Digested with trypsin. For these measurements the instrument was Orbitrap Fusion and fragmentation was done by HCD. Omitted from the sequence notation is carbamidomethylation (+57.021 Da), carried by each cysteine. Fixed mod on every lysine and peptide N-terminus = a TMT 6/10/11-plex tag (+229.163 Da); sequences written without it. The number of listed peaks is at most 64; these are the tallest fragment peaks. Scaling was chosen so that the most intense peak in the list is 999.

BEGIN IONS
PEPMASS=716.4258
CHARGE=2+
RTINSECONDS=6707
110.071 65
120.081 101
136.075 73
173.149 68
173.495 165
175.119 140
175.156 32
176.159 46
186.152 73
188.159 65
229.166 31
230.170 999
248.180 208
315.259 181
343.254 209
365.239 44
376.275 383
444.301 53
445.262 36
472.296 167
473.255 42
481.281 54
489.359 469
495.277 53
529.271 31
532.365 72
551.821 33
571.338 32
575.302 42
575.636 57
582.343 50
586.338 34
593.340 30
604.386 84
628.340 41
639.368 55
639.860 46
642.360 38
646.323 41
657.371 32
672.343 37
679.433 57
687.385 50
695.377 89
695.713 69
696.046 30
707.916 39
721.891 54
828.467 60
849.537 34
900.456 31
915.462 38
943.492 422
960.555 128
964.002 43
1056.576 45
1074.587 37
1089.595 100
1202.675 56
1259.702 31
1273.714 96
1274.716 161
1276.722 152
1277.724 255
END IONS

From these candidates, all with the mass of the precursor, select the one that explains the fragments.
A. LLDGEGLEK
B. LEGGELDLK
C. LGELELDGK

B (LEGGELDLK). b and y ion matches: 4 for A, 11 for B and 4 for C.

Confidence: 0.99
Ion assignments:
230.170: whole tag
315.259: a1
343.254: b1
376.275: y1
444.301: a2
472.296: b2
489.359: y2
586.338: b4
604.386: y3
707.916: prec-17(2+)
828.467: b6
943.492: b7
960.555: y7
1056.576: b8
1089.595: y8